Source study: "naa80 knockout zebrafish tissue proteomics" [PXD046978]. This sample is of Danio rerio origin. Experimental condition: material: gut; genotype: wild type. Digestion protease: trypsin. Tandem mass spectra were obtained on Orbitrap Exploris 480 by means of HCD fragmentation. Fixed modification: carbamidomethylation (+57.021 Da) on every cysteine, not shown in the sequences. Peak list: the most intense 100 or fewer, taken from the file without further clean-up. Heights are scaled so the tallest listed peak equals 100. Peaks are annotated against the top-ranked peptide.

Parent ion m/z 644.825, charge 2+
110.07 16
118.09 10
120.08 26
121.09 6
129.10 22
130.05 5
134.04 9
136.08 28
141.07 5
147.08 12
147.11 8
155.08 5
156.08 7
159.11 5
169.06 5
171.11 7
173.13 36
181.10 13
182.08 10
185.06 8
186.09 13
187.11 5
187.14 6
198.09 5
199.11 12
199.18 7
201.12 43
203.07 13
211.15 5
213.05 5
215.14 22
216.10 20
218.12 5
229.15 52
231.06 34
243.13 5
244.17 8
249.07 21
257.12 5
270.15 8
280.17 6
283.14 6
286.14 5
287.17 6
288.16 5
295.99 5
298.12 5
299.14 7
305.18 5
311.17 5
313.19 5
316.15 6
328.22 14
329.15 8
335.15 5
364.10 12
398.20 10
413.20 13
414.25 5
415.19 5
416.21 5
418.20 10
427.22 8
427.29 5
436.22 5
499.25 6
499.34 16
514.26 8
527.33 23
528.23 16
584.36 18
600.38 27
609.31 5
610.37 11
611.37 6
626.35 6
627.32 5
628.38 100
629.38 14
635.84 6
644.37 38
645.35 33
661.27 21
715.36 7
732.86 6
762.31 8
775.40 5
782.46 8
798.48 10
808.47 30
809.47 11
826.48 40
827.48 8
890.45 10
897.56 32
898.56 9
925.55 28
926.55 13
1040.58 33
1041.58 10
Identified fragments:
| m/z | ion |
|---|---|
| 134.04 | y1 |
| 231.06 | y2-H2O |
| 249.07 | y2 |
| 313.19 | b3 |
| 316.15 | internal-TVD |
| 364.10 | y3 |
| 413.20 | internal-PTVD |
| 414.25 | b4 |
| 499.34 | a5 |
| 527.33 | b5 |
| 528.23 | internal-PTVDD |
| 600.38 | a6 |
| 610.37 | b6-H2O |
| 611.37 | b6-H2O 13C |
| 628.38 | b6 |
| 629.38 | b6 13C |
| 661.27 | y6 |
| 762.31 | y7 |
| 798.48 | a8 |
| 808.47 | b8-H2O |
| 809.47 | b8-H2O 13C |
| 826.48 | b8 |
| 827.48 | b8 13C |
| 897.56 | a9 |
| 898.56 | a9 13C |
| 925.55 | b9 |
| 926.55 | b9 13C |
| 1040.58 | b10 |
Top hit: RGVTITPTVDDD
Confidence: near certain
Modified residues: none
Monoisotopic mass: 1287.6307 Da
Intensity explained: 42%
Bond coverage: 8 of 11
From protein: Eukaryotic translation initiation factor 2 subunit 3 (eif2s3, F1QGW6)
Location: 461-472
Precursor neutral mass: 1287.635 Da
Order taken from the database: R1-V3, P7-T8